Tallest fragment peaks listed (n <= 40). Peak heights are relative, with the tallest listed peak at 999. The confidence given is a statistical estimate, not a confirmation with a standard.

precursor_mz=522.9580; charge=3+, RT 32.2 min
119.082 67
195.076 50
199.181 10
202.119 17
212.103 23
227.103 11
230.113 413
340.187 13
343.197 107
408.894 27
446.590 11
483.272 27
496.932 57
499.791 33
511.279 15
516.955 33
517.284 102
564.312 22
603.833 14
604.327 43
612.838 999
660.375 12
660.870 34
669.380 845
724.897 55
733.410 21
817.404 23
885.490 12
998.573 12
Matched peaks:
y8: 885.49
y9: 998.57
y9²⁺: 499.79
y10²⁺: 564.31
y11²⁺: 612.84
y11³⁺: 408.89
y12²⁺: 669.38
y12³⁺: 446.59
y13²⁺: 733.41
b2: 230.11
b3: 343.20
y11-H2O²⁺: 603.83
y11-NH3²⁺: 604.33
y12-H2O²⁺: 660.38
y12-NH3²⁺: 660.87
y13-NH3²⁺: 724.90
b2-H2O: 212.10
a2: 202.12
precursor-H2O³⁺: 516.96
precursor-NH3³⁺: 517.28
int PE: 227.10
int LPE: 340.19
Best candidate: TQLPELGLRSPNNK - 90%
PTMs: none
Precursor error: -0.2 ppm
Cleavages seen: 6 of 13
Measured neutral mass: 1565.852 Da

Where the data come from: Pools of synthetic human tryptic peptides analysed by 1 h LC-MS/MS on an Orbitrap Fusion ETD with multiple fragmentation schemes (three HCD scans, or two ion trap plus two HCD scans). The sample: run type: standard. Fragmented using HCD. The sample consists of synthetic peptides.